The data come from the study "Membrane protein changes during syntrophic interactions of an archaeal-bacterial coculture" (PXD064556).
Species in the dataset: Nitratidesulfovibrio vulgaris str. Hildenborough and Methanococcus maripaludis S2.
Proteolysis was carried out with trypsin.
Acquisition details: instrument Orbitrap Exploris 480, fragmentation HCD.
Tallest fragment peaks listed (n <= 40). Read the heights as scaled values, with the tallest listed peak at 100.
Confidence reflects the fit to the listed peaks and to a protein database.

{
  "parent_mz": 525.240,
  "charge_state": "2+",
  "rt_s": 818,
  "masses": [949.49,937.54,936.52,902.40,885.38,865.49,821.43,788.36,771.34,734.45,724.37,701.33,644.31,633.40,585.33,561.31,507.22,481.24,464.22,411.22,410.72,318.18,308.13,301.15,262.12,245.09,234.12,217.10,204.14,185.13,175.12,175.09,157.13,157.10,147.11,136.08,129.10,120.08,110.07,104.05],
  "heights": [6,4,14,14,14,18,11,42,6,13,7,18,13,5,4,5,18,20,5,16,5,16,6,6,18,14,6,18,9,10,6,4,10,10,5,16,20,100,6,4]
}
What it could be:
- FNSGYYNGK: secure
Monoisotopic mass: 1048.4614 Da; Explained intensity: 64%; Protein: Tetrahydromethanopterin S-methyltransferase subunit A (mtrA, Q6LWZ0); Residues: 213-221; Organism: Methanococcus maripaludis; Residues the ladder does not order: none
Assignments:
120.08: Imm-F
129.10: y1-H2O
136.08: Imm-Y
147.11: y1
204.14: y2
234.12: a2
245.09: b2-NH3
262.12: b2
301.15: y3-NH3
308.13: internal-SGY
318.18: y3
464.22: y4-NH3
481.24: y4
644.31: y5
701.33: y6
771.34: y7-NH3
788.36: y7
885.38: y8-NH3
902.40: y8